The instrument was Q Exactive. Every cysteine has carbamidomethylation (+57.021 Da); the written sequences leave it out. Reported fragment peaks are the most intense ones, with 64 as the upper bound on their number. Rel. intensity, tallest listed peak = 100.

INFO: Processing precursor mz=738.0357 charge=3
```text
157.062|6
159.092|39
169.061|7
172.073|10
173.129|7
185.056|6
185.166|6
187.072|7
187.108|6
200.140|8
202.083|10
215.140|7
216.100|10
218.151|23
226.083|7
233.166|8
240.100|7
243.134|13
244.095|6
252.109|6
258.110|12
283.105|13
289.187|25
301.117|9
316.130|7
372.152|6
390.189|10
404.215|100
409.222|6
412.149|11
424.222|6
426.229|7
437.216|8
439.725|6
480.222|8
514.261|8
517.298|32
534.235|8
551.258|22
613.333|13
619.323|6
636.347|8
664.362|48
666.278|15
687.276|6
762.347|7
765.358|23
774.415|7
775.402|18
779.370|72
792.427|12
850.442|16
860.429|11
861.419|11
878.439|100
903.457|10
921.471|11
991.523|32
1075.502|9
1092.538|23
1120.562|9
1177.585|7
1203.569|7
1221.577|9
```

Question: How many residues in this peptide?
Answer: Its length is 20 residues.

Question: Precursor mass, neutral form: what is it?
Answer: (m/z − 1.00728) × 3 = 2211.085 Da.

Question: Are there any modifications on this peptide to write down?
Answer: Yes, record deamidation on N7.

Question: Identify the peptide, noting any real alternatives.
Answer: LGEHNIN(deam)VLEGNEQFIDAAK (very high, 98%)

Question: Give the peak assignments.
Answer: 878.439: b8, 404.215: y4, 779.370: b7, 517.298: y5, 991.523: b9, 289.187: y3, 218.151: y2, 1092.538: y10, 551.258: b5, 775.402: y7-NH3, 850.442: a8, 283.105: int EGN-H2O, 243.134: int LE, 258.110: int EQ, 792.427: y7, 921.471: y8, 860.429: b8-H2O, 861.419: b8-NH3, 390.189: b7(2+), 172.073: int GN, 903.457: y8-H2O, 216.100: int NE-CO, 1221.577: y11, 1075.502: y10-NH3, 301.117: int EGN, 1120.562: b10, 437.216: b4, 480.222: int HNIN(deam), 200.140: y2-H2O, 534.235: b5-NH3, 215.140: int LE-CO, 240.100: int EQ-H2O, 774.415: y7-H2O, 226.083: int NE-H2O, 762.347: b7-NH3, 187.072: int GE, 1177.585: b11, 1203.569: y11-H2O, 169.061: int GE-H2O, 372.152: int NEQ, 252.109: int HN, 244.095: int NE, 409.222: a4, 439.725: b8(2+)